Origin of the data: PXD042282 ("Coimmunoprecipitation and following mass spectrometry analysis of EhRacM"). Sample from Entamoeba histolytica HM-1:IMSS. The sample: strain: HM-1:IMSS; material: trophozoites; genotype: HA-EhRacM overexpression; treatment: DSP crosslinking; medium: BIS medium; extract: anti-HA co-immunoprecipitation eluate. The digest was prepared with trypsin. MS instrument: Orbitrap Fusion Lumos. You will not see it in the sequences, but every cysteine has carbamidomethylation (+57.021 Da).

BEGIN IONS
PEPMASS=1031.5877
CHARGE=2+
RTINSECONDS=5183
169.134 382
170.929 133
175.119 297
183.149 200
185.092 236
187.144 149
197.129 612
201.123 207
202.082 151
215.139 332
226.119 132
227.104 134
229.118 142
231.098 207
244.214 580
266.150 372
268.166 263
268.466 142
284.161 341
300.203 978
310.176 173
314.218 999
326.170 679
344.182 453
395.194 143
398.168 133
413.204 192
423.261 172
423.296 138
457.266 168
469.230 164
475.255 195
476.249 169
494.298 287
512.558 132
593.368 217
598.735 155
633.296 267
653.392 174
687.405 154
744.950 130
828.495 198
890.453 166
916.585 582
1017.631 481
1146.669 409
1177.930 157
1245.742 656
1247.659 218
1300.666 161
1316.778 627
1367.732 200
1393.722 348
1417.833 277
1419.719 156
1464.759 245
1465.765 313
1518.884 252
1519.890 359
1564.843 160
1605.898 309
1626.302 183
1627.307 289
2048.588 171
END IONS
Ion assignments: y2 +YK 310.18, y3 +L 423.26, y4 +A 494.30, y5 +V 593.37, y8 +PLL 916.59, y9 +T 1017.63, y10 +E 1146.67, y11 +V 1245.74, y12 +A 1316.78, y13 +T 1417.83, y14 +T 1518.88, y15 +S 1605.90, b2 +LT 215.14, b3 +E 344.18, b4 +L 457.27, b2-H2O 197.13, b3-H2O 326.17, a2 187.14, internal PLLV 423.30, y14 isotope 1519.89
Assignment: LTELSTTAVETPLLVALYK (confidence 99%)
PTMs: none; Bonds covered: 14 of 18; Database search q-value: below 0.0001; Organism: Entamoeba histolytica; Order not fixed by the main ion series: L1-T2, P12-L14, Y18-K19